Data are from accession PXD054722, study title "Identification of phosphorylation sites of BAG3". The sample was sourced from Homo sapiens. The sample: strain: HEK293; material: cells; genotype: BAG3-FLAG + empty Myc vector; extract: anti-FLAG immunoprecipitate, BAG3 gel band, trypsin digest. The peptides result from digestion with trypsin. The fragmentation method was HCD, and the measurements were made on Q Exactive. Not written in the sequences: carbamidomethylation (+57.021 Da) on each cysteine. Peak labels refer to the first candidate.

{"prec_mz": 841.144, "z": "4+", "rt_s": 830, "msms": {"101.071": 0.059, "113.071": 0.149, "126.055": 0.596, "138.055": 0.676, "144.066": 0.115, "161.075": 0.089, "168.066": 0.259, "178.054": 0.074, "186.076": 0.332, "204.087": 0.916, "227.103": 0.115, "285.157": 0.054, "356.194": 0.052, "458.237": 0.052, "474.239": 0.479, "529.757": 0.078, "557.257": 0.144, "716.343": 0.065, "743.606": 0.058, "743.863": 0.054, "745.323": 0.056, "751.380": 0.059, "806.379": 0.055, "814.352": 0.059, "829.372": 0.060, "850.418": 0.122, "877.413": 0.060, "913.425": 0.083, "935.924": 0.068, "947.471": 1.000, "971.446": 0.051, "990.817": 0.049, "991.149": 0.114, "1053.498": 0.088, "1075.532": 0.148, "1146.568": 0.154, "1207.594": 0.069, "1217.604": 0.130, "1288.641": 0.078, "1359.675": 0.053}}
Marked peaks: nothing assigned
Matches: unidentified
Measured neutral mass: 3360.547 Da